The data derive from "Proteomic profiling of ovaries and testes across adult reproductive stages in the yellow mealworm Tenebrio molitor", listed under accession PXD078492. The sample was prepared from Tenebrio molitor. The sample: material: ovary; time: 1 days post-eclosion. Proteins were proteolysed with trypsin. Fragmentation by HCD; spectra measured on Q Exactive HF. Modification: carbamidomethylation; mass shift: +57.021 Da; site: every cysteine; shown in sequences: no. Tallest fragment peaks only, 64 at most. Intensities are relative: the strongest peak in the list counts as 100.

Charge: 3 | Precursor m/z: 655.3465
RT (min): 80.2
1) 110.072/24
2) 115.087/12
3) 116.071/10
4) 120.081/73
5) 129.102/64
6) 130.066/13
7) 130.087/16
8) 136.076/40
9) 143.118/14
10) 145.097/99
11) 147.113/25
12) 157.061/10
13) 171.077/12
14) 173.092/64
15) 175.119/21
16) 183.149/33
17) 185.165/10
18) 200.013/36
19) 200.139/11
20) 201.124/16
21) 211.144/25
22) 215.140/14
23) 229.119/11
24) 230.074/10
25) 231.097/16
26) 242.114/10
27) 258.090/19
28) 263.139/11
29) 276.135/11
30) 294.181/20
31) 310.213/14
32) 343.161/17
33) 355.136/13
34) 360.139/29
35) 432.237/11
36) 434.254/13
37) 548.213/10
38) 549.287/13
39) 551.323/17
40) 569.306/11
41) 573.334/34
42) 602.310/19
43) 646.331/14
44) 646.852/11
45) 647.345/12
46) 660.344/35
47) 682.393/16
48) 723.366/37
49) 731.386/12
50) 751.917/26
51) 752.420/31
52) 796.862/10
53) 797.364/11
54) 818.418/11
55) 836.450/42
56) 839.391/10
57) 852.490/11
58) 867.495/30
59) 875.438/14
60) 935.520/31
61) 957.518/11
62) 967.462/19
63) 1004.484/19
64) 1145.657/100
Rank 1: TASTTEEVPIVIGDKEFK 99%
Formula: C87H142N20O31
Calculated mass: 1963.0150 Da
Error: +1.4 ppm
Bond coverage: 9 of 17
Source protein: Multifunctional fusion protein (GEV33_012093, A0A8J6L9A6)
Residues: 47-64
Matched peaks:
  1145.657 y10
  145.097 a2
  120.081 imm. F
  129.102 y1-H2O
  173.092 b2
  836.450 y7
  723.366 y6
  573.334 y10(2+)
  183.149 PI-CO internal
  935.520 y8
  752.420 y13(2+) 13C
  360.139 TEE internal
  751.917 y13(2+)
  147.113 y1
  211.144 PI internal
  294.181 y2
  551.323 y4
  343.161 b4-H2O
  201.124 EV-CO internal
  130.087 y1-NH3
  231.097 TE internal
  310.213 VPI internal
  229.119 EV internal
  242.114 b3-H2O